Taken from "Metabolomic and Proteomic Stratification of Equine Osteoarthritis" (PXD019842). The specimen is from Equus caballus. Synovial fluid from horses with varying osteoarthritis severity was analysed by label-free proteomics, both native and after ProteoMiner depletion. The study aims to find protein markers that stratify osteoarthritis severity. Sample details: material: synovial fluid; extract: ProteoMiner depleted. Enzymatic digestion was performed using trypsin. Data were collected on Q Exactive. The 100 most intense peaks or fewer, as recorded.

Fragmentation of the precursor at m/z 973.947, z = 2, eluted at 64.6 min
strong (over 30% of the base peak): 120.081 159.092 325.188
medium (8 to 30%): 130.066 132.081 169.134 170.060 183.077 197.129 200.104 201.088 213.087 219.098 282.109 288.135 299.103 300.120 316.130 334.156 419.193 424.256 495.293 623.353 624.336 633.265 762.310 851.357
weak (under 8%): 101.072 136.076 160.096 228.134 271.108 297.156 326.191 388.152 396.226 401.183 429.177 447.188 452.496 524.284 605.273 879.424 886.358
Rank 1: AQPVQVAEGSEPDSFWEA
Assignment confidence: highly likely
Modifications: none
Formula: C86H123N21O31
Matched intensity: 66%
Backbone bonds with an ion: 7 of 17
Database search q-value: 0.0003
Peptide ends: one end was not made by the enzyme
Order not fixed by the main ion series: A1-Q2, A7-E11, P12-W16, E17-A18
Ions assigned:
101.07 imm Q
120.08 imm F
159.09 imm W
160.10 imm W+i
183.08 b2-17
200.10 b2
201.09 y2-18
219.10 y2
282.11 int(PDS-18)
297.16 b3
300.12 int(PDS)
325.19 int(QPV)
326.19 int(QPV)+i
396.23 b4
424.26 int(PVQV)
447.19 int(PDSF)
495.29 int(PVQVA)
524.28 b5
623.35 b6
624.34 int(PVQVAE)
633.27 int(PDSFW)
762.31 int(PDSFWE)
851.36 y7